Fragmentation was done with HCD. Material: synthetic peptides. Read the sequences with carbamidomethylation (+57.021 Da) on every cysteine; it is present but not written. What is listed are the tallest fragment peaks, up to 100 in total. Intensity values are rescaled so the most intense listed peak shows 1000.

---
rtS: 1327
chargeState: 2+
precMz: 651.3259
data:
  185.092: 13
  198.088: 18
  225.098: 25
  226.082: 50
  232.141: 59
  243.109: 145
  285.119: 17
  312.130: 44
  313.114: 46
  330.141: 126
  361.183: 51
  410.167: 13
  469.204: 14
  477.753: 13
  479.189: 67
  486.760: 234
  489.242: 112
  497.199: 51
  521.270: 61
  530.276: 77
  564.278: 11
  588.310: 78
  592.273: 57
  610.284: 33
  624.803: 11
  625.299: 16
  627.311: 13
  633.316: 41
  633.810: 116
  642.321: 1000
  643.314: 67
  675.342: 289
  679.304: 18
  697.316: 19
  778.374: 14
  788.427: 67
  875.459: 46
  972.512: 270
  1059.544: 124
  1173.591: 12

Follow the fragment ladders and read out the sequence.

Neutral mass 1300.637 Da (precursor m/z 651.3259, 2+).

For the y series, read from the C-terminus and start from water plus a proton (19.018):
y2 232.141: +213.123 = a gap that could be G + R, or N + V
y3 361.183: +129.042 = E
y4 489.242: +128.059 = Q
y5 588.310: +99.068 = V
y6 675.342: +87.032 = S
y7 788.427: +113.085 = L/I
y8 875.459: +87.032 = S
y9 972.512: +97.053 = P
y10 1059.544: +87.032 = S
y11 1173.591: +114.047 = N
MH+ minus the last y ion: 128.05 = Q

b ions read from the N-terminal end; the starting point is a proton (1.007):
b2 243.109: +242.102 = a gap that could be N + Q
b3 330.141: +87.032 = S
b ion 627.311: +297.170 = a stretch of undetermined residues

Partial sequence: QNSPSLSVQE[gap 213.123]. I and L are not distinguished.

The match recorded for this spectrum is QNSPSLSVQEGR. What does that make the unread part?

GR accounts for the 213.123 gap (calc. 213.123).
The peptide's calculated mass is 1300.637 Da.

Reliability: high
Peaks accounted for: int(SP) (185.092), b2-H2O (225.098), b2-NH3 (226.082), y2 (232.141), b2 (243.109), b3-H2O (312.130), b3-NH3 (313.114), b3 (330.141), y3 (361.183), b4-NH3 (410.167), y9-H2O²⁺ (477.753), y9²⁺ (486.760), y4 (489.242), b5-NH3 (497.199), y10-H2O²⁺ (521.270), y10²⁺ (530.276), y5 (588.310), b6-NH3 (610.284), b6 (627.311), parent-H2O²⁺ (642.321), y6 (675.342), b7-NH3 (697.316), y7 (788.427), y8 (875.459), y9 (972.512), y10 (1059.544), y11 (1173.591)